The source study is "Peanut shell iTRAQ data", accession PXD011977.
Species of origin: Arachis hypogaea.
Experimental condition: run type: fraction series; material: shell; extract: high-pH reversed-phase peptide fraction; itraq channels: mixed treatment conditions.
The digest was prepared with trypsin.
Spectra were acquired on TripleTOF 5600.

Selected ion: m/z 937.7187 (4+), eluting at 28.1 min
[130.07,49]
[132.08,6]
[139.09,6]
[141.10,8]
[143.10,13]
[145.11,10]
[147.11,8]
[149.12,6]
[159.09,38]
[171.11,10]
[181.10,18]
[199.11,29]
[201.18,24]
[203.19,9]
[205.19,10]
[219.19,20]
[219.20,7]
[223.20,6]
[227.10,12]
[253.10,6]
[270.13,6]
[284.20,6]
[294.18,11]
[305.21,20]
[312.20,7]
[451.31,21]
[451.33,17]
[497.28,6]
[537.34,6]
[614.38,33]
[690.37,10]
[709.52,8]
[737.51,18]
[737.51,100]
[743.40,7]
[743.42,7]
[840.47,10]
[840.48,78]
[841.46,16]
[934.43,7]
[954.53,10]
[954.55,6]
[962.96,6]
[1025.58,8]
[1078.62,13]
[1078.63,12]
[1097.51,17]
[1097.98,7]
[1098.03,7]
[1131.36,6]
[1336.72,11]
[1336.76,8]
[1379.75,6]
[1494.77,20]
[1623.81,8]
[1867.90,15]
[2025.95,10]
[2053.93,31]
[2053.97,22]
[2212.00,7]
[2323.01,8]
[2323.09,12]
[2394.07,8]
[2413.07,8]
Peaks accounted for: 451.31 [y1 +K[+304.2054]]; 614.38 [y2 +Y]; 743.42 [y3 +E]; 840.48 [y4 +P]; 954.53 [y5 +N]; 1336.72 [y9]; 737.51 [b1 +[+304.2054]-K[+304.2054]]; 1078.63 [b4 +PED]; 1379.75 [b6 +WD]; 690.37 [b6^2+]; 1494.77 [b7 +D]; 1623.81 [b8 +E]; 1867.90 [b10 +ED]; 934.43 [b10^2+]; 962.96 [b11^2+ +G]; 2053.93 [b12 +E]; 2323.09 [b14-18]; 2394.07 [b15-18]; 709.52 [a1]; 2025.95 [a12]; 171.11 [PT-28 internal]; 181.10 [PT-18 internal]; 199.11 [PT internal]; 227.10 [PE internal]; 159.09 [imm. W]; 305.21 [tag ion]
Call: [+304.2054]-K[+304.2054]PEDWDDEEDGEWTAPTIANPEYK[+304.2054] (prob. 99%)
Modified residues: an iTRAQ 8-plex tag on the N-terminus, an iTRAQ 8-plex tag on K1 and an iTRAQ 8-plex tag on K24 | Formula: C146[13C]21H247N38[15N]3O56 | Calculated mass: 3746.8356 Da | Precursor error: +2.7 ppm | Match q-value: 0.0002 | Measured neutral mass: 3746.846 Da | Order not fixed by the main ion series: P2-D4, W5-D6, E9-D10, W13-A15, P16-A19